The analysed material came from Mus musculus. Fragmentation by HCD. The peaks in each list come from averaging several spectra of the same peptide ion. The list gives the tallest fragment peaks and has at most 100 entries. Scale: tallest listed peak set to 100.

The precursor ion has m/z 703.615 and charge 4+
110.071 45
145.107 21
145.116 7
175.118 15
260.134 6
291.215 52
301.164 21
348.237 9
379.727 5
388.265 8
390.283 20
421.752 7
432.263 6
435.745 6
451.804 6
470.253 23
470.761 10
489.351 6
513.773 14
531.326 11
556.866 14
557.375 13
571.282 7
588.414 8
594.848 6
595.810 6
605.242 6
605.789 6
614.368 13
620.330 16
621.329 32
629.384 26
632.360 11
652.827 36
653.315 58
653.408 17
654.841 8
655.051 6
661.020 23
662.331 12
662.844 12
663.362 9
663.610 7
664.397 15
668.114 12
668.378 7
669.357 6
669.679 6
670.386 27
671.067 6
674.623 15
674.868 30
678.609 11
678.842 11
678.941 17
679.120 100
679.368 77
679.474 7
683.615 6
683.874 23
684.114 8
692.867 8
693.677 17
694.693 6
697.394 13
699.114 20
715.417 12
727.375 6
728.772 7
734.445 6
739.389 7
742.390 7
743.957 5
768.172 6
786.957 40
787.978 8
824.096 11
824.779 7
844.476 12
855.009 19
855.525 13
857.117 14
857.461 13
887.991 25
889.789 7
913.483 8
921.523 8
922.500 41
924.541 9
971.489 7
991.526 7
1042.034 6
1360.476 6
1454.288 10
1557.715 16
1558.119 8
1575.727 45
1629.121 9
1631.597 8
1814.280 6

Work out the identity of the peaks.
291.215: y1
390.283: y2
489.351: y3
588.414: y4
629.384: y10++
786.957: y13++
844.476: y14++
887.991: y15++
971.489: y16++
693.677: y17+++
727.375: y18+++
595.810: y20++++
432.263: b3
531.326: b4
435.745: b7++
734.445: y12-H2O++
922.500: y16-H3PO4++
614.368: b5-H2O
715.417: b6-H2O
470.253: b8-H3PO4++
513.773: b9-H3PO4++
571.282: b10-H3PO4++
679.120: precursor-H3PO4++++
699.114: precursor-H2O++++
110.071: H immonium
145.107: intact tag
470.761: b8-H3PO4++ M+1
679.368: precursor-H3PO4++++ M+1

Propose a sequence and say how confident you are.
#1 (itraq4)-VSTVTTHS(ph)SDSEVPSRVTEVVVK(itraq4)	0.90
#2 (itraq4)-VSTVTTHSS(ph)DSEVPSRVTEVVVK(itraq4)	0.05